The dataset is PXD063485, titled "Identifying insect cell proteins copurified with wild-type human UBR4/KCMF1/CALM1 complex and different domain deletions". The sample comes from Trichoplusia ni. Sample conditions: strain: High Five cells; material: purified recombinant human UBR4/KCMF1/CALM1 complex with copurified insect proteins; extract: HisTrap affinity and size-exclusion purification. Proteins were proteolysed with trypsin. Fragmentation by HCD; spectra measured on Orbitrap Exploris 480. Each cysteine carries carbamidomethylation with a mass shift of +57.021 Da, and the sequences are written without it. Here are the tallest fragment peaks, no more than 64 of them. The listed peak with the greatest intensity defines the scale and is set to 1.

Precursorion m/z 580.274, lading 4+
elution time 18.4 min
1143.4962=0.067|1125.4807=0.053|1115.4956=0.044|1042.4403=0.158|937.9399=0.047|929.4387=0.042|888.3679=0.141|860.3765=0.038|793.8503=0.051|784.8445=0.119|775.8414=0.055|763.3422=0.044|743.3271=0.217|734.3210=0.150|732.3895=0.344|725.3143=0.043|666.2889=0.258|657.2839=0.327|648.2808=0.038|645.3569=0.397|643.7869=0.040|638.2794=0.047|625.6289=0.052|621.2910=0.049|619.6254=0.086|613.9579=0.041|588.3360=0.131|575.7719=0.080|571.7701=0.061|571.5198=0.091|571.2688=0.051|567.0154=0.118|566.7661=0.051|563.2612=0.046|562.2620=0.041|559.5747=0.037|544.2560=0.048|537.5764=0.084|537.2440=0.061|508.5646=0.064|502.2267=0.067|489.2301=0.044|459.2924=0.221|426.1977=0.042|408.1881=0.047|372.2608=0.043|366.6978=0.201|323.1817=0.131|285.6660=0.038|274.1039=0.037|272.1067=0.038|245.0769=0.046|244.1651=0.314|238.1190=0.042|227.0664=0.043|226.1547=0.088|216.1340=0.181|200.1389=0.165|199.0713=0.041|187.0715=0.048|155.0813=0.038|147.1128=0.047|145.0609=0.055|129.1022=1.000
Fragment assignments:
  147.1128 y1 +K
  244.1651 y2 +P
  372.2608 y3 +K
  459.2924 y4 +S
  588.3360 y5 +E
  645.3569 y6 +G
  323.1817 y6++
  732.3895 y7 +S
  366.6978 y7++
  937.9399 y18++
  625.6289 y18+++
  245.0769 b2 +ED
  1115.4956 b10
  666.2889 b12++ +SE
  743.3271 b14++ +PG
  793.8503 b15++ +T
  129.1022 y1-H2O
  226.1547 y2-H2O
  285.6660 y5-H2O++
  227.0664 b2-H2O
  426.1977 b4-H2O
  638.2794 b6-H2O
  657.2839 b12-H2O++
  734.3210 b14-H2O++
  784.8445 b15-H2O++
  575.7719 parent-H2O++++
  145.0609 SG internal
  155.0813 PG internal
  187.0715 DA internal
  200.1389 AK internal
  216.1340 SK internal
  274.1039 SGE internal
Peptide: EDAKPDTSDRSEPGTSGESKPK
Confidence: 99%
Alternatives: none in contention
Molecular formula: C93H152N28O41
Calculated mass: 2317.0670 Da
Bonds covered: 12 of 21
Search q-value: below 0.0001
Protein's organism: Trichoplusia ni
Residues the ladder does not order: E1-D2, A3-K4, P5-R10, S11-E12, P13-G14